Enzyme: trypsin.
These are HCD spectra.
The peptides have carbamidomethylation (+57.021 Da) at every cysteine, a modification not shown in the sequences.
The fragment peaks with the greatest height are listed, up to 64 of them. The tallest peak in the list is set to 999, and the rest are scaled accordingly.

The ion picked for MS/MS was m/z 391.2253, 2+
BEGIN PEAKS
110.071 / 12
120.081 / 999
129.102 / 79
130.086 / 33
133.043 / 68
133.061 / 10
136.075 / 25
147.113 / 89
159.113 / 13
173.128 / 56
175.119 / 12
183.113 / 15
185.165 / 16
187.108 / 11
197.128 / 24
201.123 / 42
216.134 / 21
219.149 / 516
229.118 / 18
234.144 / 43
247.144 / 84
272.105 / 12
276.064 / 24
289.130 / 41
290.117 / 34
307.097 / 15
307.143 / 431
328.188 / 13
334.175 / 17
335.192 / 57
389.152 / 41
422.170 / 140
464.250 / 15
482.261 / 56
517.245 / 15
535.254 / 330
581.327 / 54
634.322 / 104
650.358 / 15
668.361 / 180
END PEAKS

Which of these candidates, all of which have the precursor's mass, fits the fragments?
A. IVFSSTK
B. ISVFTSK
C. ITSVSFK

Choice B, ISVFTSK. Matching the b and y ions to the spectrum gives 3 for A, 7 for B and 2 for C.

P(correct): 0.99
Fragment matches: 120.081 is immonium F, 129.102 is y1-H2O, 130.086 is y1-NH3, 147.113 is y1, 159.113 is int(SV-CO), 173.128 is a2, 183.113 is b2-H2O, 187.108 is int(SV), 201.123 is b2, 216.134 is y2-H2O, 219.149 is int(VF-CO), 234.144 is y2, 247.144 is int(VF), 334.175 is int(SVF), 335.192 is y3, 464.250 is y4-H2O, 482.261 is y4, 581.327 is y5, 668.361 is y6